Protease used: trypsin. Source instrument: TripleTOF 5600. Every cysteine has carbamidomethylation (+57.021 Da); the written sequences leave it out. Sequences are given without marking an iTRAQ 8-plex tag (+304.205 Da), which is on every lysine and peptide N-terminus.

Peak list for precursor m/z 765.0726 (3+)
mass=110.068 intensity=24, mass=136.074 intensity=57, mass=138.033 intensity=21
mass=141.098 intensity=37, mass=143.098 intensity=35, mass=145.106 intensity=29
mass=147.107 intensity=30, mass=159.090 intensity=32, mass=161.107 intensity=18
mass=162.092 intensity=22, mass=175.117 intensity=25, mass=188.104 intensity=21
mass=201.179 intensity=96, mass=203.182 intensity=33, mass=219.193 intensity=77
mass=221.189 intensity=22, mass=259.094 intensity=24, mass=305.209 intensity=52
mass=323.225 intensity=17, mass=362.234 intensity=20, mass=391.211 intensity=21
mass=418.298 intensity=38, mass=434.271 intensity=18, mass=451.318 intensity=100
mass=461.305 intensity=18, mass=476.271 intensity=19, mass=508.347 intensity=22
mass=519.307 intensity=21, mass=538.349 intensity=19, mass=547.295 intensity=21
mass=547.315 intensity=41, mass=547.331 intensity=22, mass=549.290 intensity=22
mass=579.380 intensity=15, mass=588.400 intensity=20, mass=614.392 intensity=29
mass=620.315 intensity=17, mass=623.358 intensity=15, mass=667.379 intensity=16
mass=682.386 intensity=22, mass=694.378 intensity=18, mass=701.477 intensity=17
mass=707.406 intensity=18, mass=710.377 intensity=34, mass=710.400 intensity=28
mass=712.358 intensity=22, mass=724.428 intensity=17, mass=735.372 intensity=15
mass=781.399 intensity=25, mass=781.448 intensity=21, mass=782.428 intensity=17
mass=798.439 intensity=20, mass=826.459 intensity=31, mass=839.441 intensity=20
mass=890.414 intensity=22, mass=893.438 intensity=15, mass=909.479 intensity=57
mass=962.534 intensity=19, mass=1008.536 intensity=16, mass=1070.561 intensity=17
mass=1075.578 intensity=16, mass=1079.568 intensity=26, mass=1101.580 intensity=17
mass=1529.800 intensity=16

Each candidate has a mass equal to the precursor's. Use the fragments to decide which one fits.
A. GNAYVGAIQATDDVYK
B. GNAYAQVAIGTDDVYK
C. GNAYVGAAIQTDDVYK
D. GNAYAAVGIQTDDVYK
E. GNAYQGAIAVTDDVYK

The peptide is GNAYAQVAIGTDDVYK (B). Tally of matched b and y ions: 7 for A, 10 for B, 8 for C, 8 for D and 8 for E.

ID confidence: very high
Peaks accounted for: 136.074 is imm. Y, 362.234 is b1+, 451.318 is y1+, 476.271 is b2+, 547.315 is b3+, 614.392 is y2+, 682.386 is a4+, 710.377 is b4+, 909.479 is b6+, 1008.536 is b7+, 1079.568 is b8+, 1101.580 is y7+